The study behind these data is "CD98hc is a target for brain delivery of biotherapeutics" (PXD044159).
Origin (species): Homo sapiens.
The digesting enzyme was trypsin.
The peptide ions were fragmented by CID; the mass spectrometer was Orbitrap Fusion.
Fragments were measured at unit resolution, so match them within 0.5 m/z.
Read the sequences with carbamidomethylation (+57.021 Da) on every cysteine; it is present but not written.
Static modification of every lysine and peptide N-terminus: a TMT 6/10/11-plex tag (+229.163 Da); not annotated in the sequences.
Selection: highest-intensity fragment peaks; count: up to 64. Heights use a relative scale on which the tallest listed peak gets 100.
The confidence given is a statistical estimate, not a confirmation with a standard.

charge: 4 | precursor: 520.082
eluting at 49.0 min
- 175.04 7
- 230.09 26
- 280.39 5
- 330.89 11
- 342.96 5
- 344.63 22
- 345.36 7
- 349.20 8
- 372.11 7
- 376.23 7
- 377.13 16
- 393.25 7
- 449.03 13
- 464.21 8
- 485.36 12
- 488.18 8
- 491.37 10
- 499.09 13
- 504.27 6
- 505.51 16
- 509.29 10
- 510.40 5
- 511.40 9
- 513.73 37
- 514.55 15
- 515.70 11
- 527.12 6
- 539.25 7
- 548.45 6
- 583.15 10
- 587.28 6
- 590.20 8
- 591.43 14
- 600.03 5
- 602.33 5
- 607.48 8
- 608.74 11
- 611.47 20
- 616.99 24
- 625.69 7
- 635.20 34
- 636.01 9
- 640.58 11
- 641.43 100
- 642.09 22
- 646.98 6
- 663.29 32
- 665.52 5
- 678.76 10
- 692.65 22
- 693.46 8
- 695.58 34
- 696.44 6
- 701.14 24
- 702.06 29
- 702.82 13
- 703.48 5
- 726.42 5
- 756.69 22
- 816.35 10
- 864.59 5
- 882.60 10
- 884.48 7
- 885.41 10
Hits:
1) TKPPVAEKPPVAR: 0.99
Mods: only the fixed ones
Elemental formula: C87[13C]12H168N21[15N]3O23
Calculated mass: 2076.3028 Da
Share of listed intensity explained: 23%
Bonds covered: 9 of 12
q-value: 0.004
From protein: NHS-like protein 2 (NHSL2, Q5HYW2)
Organism: Homo sapiens
Precursor neutral mass: 2076.299 Da
Ions assigned:
- 175.04 7 [y1]
- 230.09 26 [?]
- 280.39 5 [?]
- 330.89 11 [?]
- 342.96 5 [?]
- 344.63 22 [?]
- 345.36 7 [y3]
- 349.20 8 [?]
- 372.11 7 [?]
- 376.23 7 [?]
- 377.13 16 [?]
- 393.25 7 [?]
- 449.03 13 [y6(2+)]
- 464.21 8 [y11(3+)]
- 485.36 12 [?]
- 488.18 8 [?]
- 491.37 10 [b5(2+)]
- 499.09 13 [?]
- 504.27 6 [?]
- 505.51 16 [?]
- 509.29 10 [?]
- 510.40 5 [?]
- 511.40 9 [?]
- 513.73 37 [y7(2+) or b8(3+)]
- 514.55 15 [?]
- 515.70 11 [?]
- 527.12 6 [b6(2+)]
- 539.25 7 [y5]
- 548.45 6 [?]
- 583.15 10 [?]
- 587.28 6 [?]
- 590.20 8 [?]
- 591.43 14 [b7(2+)]
- 600.03 5 [?]
- 602.33 5 [?]
- 607.48 8 [?]
- 608.74 11 [?]
- 611.47 20 [?]
- 616.99 24 [?]
- 625.69 7 [?]
- 635.20 34 [b12(3+)]
- 636.01 9 [?]
- 640.58 11 [?]
- 641.43 100 [?]
- 642.09 22 [?]
- 646.98 6 [y10(2+)]
- 663.29 32 [?]
- 665.52 5 [?]
- 678.76 10 [?]
- 692.65 22 [?]
- 693.46 8 [?]
- 695.58 34 [y11(2+)]
- 696.44 6 [?]
- 701.14 24 [?]
- 702.06 29 [?]
- 702.82 13 [?]
- 703.48 5 [?]
- 726.42 5 [?]
- 756.69 22 [?]
- 816.35 10 [?]
- 864.59 5 [b4-H2O]
- 882.60 10 [b4]
- 884.48 7 [?]
- 885.41 10 [?]